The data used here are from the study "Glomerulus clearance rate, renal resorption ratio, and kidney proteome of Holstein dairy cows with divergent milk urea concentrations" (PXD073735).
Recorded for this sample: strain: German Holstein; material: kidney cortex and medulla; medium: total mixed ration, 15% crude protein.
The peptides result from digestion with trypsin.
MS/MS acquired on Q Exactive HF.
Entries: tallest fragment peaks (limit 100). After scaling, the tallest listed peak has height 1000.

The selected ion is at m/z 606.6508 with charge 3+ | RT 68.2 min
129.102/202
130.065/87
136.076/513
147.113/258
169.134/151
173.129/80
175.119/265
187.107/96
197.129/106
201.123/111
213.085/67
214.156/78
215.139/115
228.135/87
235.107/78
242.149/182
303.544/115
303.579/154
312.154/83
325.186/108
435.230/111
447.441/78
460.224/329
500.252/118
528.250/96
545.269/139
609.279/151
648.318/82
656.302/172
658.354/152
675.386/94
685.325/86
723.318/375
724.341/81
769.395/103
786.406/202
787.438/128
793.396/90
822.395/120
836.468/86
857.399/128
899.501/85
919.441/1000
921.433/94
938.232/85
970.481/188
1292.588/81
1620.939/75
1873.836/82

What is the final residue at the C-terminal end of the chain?
Arginine (R)

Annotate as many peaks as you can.
175.119 is y1+ +R, 435.230 is y3+ +PY, 609.279 is y4+ +C(pam), 723.318 is y5+ +N, 822.395 is y6+ +V, 919.441 is y7+ +P, 460.224 is y7++, 545.269 is b5+, 658.354 is b6+ +L, 786.406 is b7+ +Q, 899.501 is b8+ +I, 528.250 is b5-NH3+, 769.395 is b7-NH3+, 169.134 is internal PV-CO, 197.129 is internal PV, 214.156 is internal LQ-CO, 242.149 is internal LQ, 136.076 is imm(Y)

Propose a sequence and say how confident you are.
#1 LGPNYLQIPVNC(pam)PYR	secure, 99%

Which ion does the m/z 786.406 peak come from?
Ion: b7+. m/z: 786.406. Corresponds to the first 7 residues (LGPNYLQ), charge 1+.

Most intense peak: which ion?
The ion y7+ gives the peak at m/z 919.441; it corresponds to the last 7 residues (PVNCPYR), charge 1+.

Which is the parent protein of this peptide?
Catalase (CAT, P00432), residues 366 to 380.

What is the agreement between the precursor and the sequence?
The calculated m/z is 606.6504, so the error is +0.6 ppm.